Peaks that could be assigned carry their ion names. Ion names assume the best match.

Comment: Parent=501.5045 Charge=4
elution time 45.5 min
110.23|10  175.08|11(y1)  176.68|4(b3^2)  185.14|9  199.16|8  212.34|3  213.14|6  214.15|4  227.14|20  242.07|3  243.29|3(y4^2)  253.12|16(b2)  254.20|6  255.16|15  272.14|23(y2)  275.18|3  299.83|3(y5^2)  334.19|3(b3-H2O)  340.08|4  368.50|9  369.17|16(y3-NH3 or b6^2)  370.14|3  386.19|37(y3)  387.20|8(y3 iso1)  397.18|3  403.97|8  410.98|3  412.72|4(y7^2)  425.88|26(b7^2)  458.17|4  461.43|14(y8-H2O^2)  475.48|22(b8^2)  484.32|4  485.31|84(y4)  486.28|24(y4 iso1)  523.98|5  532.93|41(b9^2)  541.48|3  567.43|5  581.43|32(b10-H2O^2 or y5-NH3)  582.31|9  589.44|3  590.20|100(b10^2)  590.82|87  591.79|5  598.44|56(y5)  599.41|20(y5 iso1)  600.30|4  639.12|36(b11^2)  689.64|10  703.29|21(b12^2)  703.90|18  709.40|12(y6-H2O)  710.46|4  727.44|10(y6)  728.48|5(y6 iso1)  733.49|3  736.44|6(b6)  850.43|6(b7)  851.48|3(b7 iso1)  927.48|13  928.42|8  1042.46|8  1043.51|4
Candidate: HDVRIDNVDDPEIVNPR 99%
Mods: none
Chemical formula: C84H135N27O30
Theoretical neutral mass: 2001.9868 Da
Mass error: +1.0 ppm
Backbone bonds with an ion: 13 of 16
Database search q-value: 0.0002
Order taken from the database: H1-D2, R4-D6

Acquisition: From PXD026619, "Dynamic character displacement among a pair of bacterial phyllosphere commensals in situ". The study's record names Rhizobium sp. Leaf68 and Sphingomonas sp. Leaf257. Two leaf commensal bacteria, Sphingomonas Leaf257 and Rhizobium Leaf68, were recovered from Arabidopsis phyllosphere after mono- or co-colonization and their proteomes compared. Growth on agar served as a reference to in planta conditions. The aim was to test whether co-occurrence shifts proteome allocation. The digesting enzyme was trypsin. The peptide ions were fragmented by HCD; the mass spectrometer was Orbitrap Fusion. MS2 resolution: low (0.5 m/z tolerance).